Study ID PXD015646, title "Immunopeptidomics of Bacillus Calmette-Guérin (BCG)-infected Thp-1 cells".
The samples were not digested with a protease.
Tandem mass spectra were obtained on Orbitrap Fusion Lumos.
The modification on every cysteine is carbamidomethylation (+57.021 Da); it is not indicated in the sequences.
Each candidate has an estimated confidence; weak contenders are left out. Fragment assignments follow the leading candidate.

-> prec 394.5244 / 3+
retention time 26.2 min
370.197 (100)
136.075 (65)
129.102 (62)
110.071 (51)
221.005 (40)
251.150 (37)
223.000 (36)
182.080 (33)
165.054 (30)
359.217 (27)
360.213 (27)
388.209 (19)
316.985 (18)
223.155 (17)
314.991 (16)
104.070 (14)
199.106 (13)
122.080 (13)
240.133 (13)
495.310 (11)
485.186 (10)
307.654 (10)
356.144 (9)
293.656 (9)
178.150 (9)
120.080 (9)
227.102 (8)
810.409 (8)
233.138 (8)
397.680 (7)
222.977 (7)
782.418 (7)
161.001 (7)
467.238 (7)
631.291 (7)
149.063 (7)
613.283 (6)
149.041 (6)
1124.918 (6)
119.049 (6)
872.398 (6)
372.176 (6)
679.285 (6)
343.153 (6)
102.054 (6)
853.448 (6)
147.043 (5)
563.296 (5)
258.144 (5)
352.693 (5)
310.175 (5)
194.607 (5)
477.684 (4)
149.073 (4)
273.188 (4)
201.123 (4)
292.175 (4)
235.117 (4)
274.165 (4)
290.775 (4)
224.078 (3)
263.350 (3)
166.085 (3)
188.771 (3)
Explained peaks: E immonium at 102.054; H immonium at 110.071; Y immonium at 136.075; y1 at 182.080; b3++ at 194.607; internal-PE-CO at 199.106; a2 at 223.155; internal-PE at 227.102; b2-H2O at 233.138; internal-HP at 235.117; internal-EK-H2O at 240.133; b2 at 251.150; internal-EK at 258.144; b5++ at 307.654; y2 at 310.175; internal-PEE at 356.144; a3 at 360.213; b3-H2O at 370.197; b6++ at 372.176; b3 at 388.209; y6++ at 397.680; internal-PEEE at 485.186; internal-PEEEK at 613.283; y5-H2O at 679.285
Sequence: HLHPEEEKY (confidence 99%)
Modifications: none | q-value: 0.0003 | Residues whose order the peaks leave open: H1-L2, P4-E5